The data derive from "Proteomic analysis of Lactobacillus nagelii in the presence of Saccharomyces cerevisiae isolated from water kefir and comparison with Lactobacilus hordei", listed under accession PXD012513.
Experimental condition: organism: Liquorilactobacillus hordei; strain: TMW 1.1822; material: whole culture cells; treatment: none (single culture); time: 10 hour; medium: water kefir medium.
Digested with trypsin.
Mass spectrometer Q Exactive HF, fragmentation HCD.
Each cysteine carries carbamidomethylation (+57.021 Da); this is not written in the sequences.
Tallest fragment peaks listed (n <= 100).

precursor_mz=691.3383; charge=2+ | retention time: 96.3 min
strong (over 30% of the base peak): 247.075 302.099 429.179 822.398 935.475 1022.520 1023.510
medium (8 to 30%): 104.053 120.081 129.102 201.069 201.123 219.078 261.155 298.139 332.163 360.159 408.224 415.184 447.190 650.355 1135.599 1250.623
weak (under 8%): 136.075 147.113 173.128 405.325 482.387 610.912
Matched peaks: y1 = 147.11, y2 = 261.16, y3 = 408.22, y5 = 650.36, y7 = 822.40, y8 = 935.48, y9 = 1022.52, y10 = 1135.60, y11 = 1250.62, b2 = 247.08, b3 = 360.16, b4 = 447.19, y1-18 = 129.10, b4-18 = 429.18, a2 = 219.08, a3 = 332.16, internal IS-28 = 173.13, internal IS = 201.12, internal GDE = 302.10, internal LGDE = 415.18, Imm-M = 104.05, Imm-F = 120.08
Suggested sequence: MDISLGDELFNK (0.99)
Mods: none; Calculated monoisotopic mass: 1380.6595 Da; Explained intensity: 89%; Bonds covered: 9 of 11; Source protein: ASCH protein (BSQ49_04185, A0A3Q8CYC8); Residues: 1-12